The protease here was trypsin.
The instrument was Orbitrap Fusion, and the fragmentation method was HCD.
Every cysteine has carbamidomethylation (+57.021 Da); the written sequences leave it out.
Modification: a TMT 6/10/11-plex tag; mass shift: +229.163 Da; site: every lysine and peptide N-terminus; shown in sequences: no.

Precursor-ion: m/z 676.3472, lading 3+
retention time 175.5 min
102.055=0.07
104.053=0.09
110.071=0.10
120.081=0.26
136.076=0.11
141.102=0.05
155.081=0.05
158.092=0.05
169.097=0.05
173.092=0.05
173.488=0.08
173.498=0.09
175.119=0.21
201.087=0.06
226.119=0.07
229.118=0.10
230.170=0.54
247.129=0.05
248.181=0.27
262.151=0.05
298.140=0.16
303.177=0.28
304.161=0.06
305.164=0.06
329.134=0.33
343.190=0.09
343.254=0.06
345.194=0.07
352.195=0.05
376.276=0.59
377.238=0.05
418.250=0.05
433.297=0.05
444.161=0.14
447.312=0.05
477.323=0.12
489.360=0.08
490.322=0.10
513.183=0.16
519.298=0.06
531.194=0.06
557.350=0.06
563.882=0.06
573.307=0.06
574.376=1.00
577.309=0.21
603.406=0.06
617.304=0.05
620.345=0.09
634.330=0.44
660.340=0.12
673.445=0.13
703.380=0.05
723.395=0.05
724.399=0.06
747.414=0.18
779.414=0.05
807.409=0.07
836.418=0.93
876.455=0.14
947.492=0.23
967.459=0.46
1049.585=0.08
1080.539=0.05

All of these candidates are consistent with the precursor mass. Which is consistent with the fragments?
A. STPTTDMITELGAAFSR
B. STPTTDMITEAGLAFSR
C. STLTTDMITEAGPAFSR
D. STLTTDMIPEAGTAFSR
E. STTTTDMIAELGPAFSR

Choice E, STTTTDMIAELGPAFSR. Ion types: b and y; matched: 3 for A, 3 for B, 5 for C, 3 for D and 13 for E.

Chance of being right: 99%
Ions assigned:
* 102.06 = E immonium
* 104.05 = M immonium
* 120.08 = F immonium
* 158.09 = y1-NH3
* 175.12 = y1
* 226.12 = int. GPA
* 230.17 = whole tag
* 262.15 = y2
* 418.25 = b2
* 519.30 = b3
* 577.31 = y5
* 617.30 = y6-NH3
* 620.35 = b4
* 634.33 = y6
* 703.38 = b5-H2O
* 747.41 = y7
* 836.42 = b6
* 876.46 = y8
* 947.49 = y9
* 967.46 = b7
* 1080.54 = b8